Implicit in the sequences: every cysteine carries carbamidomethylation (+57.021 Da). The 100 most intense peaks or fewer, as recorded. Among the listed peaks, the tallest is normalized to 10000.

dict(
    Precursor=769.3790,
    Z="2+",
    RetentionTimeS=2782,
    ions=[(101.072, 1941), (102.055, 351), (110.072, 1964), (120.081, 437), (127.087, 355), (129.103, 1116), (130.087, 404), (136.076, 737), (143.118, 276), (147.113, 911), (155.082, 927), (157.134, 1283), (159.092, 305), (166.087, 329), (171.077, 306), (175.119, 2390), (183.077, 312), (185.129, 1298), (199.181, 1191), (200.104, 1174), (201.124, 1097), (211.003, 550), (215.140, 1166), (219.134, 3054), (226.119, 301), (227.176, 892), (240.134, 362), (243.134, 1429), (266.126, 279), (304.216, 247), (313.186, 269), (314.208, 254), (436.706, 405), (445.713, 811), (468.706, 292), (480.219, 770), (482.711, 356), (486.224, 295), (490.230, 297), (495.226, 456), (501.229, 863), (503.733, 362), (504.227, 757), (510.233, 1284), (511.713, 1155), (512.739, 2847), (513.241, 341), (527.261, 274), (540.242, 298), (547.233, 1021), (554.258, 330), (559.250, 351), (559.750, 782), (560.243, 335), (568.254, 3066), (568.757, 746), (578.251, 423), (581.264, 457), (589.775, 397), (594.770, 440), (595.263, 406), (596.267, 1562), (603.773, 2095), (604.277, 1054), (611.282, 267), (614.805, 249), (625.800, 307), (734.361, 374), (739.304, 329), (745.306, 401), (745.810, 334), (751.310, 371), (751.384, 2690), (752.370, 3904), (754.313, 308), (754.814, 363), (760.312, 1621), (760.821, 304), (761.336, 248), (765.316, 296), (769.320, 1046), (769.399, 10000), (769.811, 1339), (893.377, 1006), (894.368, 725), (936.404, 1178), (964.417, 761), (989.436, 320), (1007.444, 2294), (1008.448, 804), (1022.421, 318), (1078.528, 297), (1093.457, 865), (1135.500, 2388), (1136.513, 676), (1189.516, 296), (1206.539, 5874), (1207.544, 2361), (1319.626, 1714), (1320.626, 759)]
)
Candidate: LESEHPDQAQAILS
How sure: very high
Chemical formula: C65H104N18O25; Matched intensity: 47%; Cleavages seen: 7 of 13; Protein: Spectrin beta chain, non-erythrocytic 1 (SPTBN1, Q01082); Residues: 1022-1035; Organism: Homo sapiens; Measured neutral mass: 1536.743 Da; Cleavage: one end was not made by the enzyme
Ion assignments: 101.072 imm. Q, 102.055 imm. E, 110.072 imm. H, 157.134 int AI-CO, 185.129 int AI, 199.181 int IL-CO, 200.104 int QA, 201.124 y2-H2O, 215.140 a2, 219.134 y2, 227.176 int IL, 243.134 b2, 313.186 int QAI, 314.208 y3-H2O, 468.706 b8^2, 504.227 b9^2, 540.242 int PDQAQ, 559.250 b10-H2O^2, 568.254 b10^2, 568.757 b10^2 isotope, 578.251 b5-H2O, 594.770 b11-H2O^2, 595.263 b11-NH3^2, 596.267 b5, 603.773 b11^2, 604.277 b11^2 isotope, 611.282 int PDQAQA, 936.404 b8, 989.436 b9-H2O, 1007.444 b9, 1008.448 b9 isotope, 1135.500 b10, 1189.516 b11-NH3, 1206.539 b11, 1207.544 b11 isotope, 1319.626 b12, 1320.626 b12 isotope

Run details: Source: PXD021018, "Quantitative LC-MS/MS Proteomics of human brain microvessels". The sample material stems from Homo sapiens. Experimental condition: material: brain microvessels; extract: tryptic peptides (FASP). The protease here was trypsin. Fragmentation: HCD; instrument: Q Exactive HF.